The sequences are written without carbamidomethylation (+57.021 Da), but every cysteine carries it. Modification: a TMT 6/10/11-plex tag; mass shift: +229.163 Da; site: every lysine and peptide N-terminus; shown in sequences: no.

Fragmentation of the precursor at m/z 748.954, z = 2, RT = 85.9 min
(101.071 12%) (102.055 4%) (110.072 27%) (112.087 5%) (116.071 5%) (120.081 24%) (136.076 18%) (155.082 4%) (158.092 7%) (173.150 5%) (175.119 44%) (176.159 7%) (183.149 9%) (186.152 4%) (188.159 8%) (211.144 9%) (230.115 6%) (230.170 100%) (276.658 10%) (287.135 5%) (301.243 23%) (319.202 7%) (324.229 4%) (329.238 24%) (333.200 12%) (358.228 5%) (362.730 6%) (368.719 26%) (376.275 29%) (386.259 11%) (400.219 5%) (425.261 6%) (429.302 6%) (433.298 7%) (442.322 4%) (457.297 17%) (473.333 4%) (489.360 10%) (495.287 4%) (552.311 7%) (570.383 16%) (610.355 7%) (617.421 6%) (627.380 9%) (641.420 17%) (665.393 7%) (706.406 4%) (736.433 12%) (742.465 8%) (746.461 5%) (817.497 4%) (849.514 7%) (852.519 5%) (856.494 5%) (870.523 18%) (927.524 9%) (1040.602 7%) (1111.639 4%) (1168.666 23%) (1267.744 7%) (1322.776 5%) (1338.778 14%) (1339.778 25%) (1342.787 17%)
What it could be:
- VGALATQPLLER (0.99)
Mods: only the fixed ones; Elemental formula: C64[13C]4H118N17[15N]O19; Explained intensity: 52%; Bonds covered: 8 of 11; Order not fixed by the main ion series: P8-E11
Interpreted peaks: 230.17 whole tag; 175.12 y_1; 329.24 b_1; 301.24 a_1; 1168.67 y_11; 870.52 b_7; 641.42 b_5; 457.30 b_3; 570.38 b_4; 101.07 immonium Q; 386.26 b_2; 627.38 y_5; 927.52 y_8; 742.47 b_6; 610.36 y_5-NH3; 158.09 y_1-NH3; 1040.60 y_9; 429.30 a_3; 400.22 y_3-NH3; 856.49 y_7; 852.52 b_7-H2O; 1322.78 b_11; 112.09 immonium R-NH3; 287.14 y_2-NH3; 102.06 immonium E; 324.23 int PLL; 1111.64 y_10

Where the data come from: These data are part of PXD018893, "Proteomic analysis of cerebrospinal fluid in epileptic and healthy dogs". The sample analysed here came from Canis lupus familiaris. Cerebrospinal fluid proteomes of healthy dogs, dogs with idiopathic epilepsy with or without antiepileptic medication, and dogs with seizures due to structural brain abnormalities were compared. Individual samples were TMT-labelled and multiplexed with a pooled internal standard. The sample: material: cerebrospinal fluid. Proteins were cut into peptides with trypsin. The experiment used Q Exactive Plus as its mass spectrometer.